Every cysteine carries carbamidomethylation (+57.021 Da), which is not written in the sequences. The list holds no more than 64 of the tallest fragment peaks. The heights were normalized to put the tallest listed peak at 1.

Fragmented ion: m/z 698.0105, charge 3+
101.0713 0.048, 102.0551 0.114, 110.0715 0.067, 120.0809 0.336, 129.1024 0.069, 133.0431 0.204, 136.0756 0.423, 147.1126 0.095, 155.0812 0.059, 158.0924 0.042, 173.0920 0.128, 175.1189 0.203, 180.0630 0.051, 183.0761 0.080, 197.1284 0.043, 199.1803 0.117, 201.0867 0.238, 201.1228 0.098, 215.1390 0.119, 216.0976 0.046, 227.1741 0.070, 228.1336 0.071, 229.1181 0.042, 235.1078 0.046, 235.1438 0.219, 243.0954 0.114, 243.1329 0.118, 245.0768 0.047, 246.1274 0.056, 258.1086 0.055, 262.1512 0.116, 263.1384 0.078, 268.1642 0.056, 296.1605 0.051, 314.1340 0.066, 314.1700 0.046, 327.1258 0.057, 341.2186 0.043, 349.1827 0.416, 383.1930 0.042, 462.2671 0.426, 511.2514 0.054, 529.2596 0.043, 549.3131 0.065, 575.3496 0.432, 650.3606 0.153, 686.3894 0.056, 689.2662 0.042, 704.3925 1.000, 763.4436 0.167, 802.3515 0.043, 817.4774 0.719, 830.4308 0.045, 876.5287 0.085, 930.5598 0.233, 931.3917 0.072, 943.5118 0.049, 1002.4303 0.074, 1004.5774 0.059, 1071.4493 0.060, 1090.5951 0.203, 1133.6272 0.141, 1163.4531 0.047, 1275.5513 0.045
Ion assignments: 102.0551 is a1, 133.0431 is imm. C(cam), 158.0924 is y1-NH3, 173.0920 is a2, 175.1189 is y1, 183.0761 is b2-H2O, 199.1803 is int. LI-CO, 201.0867 is b2, 201.1228 is int. IS, 215.1390 is int. IE-CO, 216.0976 is int. SGA, 227.1741 is int. LI, 243.1329 is int. IE, 245.0768 is int. DE, 262.1512 is y2, 296.1605 is b3-H2O, 314.1700 is b3, 349.1827 is y3, 383.1930 is b4-H2O, 462.2671 is y4, 511.2514 is b6-H2O, 529.2596 is b6, 575.3496 is y5, 686.3894 is y6-H2O, 704.3925 is y6, 802.3515 is b9, 817.4774 is y7, 930.5598 is y8, 931.3917 is b10, 1002.4303 is b11, 1090.5951 is y9, 1275.5513 is b13
Peptide: EAISGAGTDEACLIEILSSR
Match confidence: very strong
Alternatives: -
Molecular formula: C86H146N24O34S
Monoisotopic mass: 2091.0154 Da
Precursor error: -2.7 ppm
Bond coverage: 14 of 19
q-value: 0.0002
Protein match: Annexin (anxa11b, A0A8M1PC84)
Residues: 263-282
Measured neutral mass: 2091.010 Da
Order not fixed by the main ion series: E1-A2, S4-A6, G7-D9

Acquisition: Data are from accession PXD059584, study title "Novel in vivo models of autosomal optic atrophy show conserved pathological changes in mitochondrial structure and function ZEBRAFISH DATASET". The sample material stems from Danio rerio. Recorded for this sample: material: larval heads. Proteins were cut into peptides with trypsin. The data come from Q Exactive. Fragment peaks have been charge-reduced to 1+ wherever their charge could be determined.